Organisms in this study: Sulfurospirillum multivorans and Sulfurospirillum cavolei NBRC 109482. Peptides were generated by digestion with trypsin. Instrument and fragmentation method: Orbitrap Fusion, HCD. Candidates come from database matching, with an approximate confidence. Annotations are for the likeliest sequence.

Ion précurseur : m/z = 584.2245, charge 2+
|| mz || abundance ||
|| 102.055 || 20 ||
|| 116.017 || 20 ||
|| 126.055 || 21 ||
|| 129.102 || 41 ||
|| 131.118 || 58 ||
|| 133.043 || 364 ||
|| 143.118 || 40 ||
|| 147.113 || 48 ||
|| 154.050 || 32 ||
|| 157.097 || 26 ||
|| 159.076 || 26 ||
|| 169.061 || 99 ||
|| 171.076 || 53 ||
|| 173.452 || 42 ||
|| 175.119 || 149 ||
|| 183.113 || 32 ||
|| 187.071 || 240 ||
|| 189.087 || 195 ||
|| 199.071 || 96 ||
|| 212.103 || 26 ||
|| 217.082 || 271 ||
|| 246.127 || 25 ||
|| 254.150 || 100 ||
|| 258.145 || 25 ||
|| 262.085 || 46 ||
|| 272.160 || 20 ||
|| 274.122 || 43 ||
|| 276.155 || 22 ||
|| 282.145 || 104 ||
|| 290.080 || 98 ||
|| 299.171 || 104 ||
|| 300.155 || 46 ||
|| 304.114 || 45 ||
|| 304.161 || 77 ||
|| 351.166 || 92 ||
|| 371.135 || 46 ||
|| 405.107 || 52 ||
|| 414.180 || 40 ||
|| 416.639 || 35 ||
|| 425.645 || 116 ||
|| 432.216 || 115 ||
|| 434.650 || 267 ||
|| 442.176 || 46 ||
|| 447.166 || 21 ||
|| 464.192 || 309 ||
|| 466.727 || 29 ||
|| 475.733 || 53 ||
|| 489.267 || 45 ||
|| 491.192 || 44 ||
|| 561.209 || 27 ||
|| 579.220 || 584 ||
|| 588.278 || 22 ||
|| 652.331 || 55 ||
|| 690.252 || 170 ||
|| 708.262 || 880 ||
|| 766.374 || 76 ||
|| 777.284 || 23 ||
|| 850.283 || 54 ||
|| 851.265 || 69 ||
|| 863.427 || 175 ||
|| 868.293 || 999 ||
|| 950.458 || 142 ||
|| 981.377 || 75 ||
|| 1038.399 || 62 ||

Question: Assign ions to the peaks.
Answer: 175.119: y1 +R | 304.161: y2 +E | 464.192: y3 +C[Carbamidomethyl] | 579.220: y4 +D | 708.262: y5 +E | 868.293: y6 +C[Carbamidomethyl] | 434.650: y6(2+) | 981.377: y7 +L | 491.192: y7(2+) | 1038.399: y8 +G | 187.071: b2 +EG | 300.155: b3 +L | 447.166: y3-NH3 | 561.209: y4-H2O | 690.252: y5-H2O | 850.283: y6-H2O | 851.265: y6-NH3 | 425.645: y6-H2O(2+) | 169.061: b2-H2O | 282.145: b3-H2O | 442.176: b4-H2O | 102.055: a1 | 159.076: a2 | 272.160: a3 | 246.127: internal-LC[Carbamidomethyl]-CO | 262.085: internal-C[Carbamidomethyl]E-CO | 274.122: internal-LC[Carbamidomethyl] | 290.080: internal-C[Carbamidomethyl]E | 405.107: internal-C[Carbamidomethyl]ED | 133.043: imm C(cam)

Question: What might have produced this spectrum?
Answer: EGLC[Carbamidomethyl]EDC[Carbamidomethyl]ER 99%

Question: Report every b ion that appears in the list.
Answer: b2 and b3.

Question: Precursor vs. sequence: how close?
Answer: The theoretical m/z is 584.2239, which gives an error of +1.0 ppm.

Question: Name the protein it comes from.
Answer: Histidine--tRNA ligase (hisS, A0AA86DZV1, Sulfurospirillum multivorans), residues 185 to 193.